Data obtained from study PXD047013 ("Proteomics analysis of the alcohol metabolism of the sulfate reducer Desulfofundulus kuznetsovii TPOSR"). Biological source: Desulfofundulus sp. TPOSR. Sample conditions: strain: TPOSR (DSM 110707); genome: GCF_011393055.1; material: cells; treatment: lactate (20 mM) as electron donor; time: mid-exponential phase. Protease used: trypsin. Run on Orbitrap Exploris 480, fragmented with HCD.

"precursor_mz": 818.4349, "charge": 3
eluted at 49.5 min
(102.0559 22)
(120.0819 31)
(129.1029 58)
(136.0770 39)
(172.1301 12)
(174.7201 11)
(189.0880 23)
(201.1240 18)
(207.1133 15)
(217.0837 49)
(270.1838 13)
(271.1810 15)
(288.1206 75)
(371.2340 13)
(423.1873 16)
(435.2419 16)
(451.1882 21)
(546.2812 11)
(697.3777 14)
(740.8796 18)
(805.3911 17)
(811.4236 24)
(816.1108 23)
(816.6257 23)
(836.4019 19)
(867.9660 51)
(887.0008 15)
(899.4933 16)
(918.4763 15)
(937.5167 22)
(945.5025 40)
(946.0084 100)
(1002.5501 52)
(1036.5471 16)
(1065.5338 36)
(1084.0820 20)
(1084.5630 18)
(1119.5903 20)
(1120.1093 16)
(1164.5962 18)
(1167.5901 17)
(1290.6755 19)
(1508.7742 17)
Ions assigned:
y3 +PYR 435.24
y7 836.40
y9 +TK 1065.53
y10 +V 1164.60
b2 +SE 217.08
b3 +A 288.12
b4 +Y 451.19
b18^2+ 945.50
y4-H2O 546.28
a2 189.09
a4 423.19
internal-IGV 270.18
imm. E 102.06
imm. Y 136.08
Call: SEAYIGVLIDDLVTKGTNEPYR
Estimated probability: 0.90
Chemical formula: C109H173N27O37; Mass error: +14.0 ppm; Residues the ladder does not order: S1-E2, I5-L12, T14-K15, G16-N18, P20-R22